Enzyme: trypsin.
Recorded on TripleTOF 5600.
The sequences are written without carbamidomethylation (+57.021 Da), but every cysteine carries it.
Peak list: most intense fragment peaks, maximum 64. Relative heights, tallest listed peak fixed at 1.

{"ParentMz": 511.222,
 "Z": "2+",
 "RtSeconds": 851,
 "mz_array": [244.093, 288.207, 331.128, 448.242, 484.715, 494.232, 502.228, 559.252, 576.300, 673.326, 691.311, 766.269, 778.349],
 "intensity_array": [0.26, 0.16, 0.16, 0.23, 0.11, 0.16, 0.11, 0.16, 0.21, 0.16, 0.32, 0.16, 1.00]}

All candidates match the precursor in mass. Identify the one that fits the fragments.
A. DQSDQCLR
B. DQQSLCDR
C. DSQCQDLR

A, that is, DQSDQCLR. Matched b and y ions by option: 7 for A, 2 for B and 3 for C.

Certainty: almost certain, 99%
What each peak is:
b2: 244.093
y2: 288.207
b3: 331.128
y3: 448.242
precursor-H2O++: 502.228
y4: 576.300
y5-H2O: 673.326
y5: 691.311
y6: 778.349